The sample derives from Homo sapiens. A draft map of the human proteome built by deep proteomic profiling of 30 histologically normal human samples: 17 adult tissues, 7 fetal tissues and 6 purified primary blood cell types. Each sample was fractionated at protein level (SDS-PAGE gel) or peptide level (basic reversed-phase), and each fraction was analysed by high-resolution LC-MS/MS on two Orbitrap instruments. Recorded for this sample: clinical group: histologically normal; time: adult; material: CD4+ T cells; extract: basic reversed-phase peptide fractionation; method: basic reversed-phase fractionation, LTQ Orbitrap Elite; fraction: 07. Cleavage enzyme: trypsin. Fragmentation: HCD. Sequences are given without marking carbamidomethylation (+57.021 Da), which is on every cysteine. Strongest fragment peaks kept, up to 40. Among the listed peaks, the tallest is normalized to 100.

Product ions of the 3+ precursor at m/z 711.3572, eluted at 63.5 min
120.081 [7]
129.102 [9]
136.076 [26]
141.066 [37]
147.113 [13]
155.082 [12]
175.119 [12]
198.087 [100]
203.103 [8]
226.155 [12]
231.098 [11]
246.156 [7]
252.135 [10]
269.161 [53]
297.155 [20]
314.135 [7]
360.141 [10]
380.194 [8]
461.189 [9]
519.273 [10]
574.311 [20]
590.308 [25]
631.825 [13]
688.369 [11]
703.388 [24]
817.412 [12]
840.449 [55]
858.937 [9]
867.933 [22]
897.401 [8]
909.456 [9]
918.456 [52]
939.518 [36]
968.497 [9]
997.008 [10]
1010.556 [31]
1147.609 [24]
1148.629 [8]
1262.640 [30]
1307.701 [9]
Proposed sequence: (carb)-PGVTTEEIDHAVHLACIAR, almost certain
Modified residues: carbamylation on the N-terminus
Formula: C90H146N28O30S
Theoretical neutral mass: 2131.0480 Da
Precursor error: +0.8 ppm
Matched intensity: 81%
Backbone bonds with an ion: 16 of 18
Protein match: Methionine aminopeptidase 1 (METAP1, P53582)
Residues: 159-177
Precursor neutral mass: 2131.050 Da
Stretches of unproven order: C16-I17
Identified fragments: 198.087 [b_2]; 840.449 [y_7]; 269.161 [a_3]; 918.456 [y_16^2]; 141.066 [b_1]; 939.518 [y_8]; 1010.556 [y_9]; 1262.640 [y_11]; 590.308 [y_5]; 703.388 [y_6]; 1147.609 [y_10]; 867.933 [y_15^2]; 297.155 [b_3]; 574.311 [y_10^2]; 631.825 [y_11^2]; 175.119 [y_1]; 817.412 [y_14^2]; 688.369 [y_12^2]; 231.098 [internal-TE]; 519.273 [y_4]; 360.141 [internal-TEE]; 461.189 [internal-TTEE]; 909.456 [y_16-H2O^2]; 203.103 [internal-TT]; 380.194 [b_4-H2O]; 246.156 [y_2]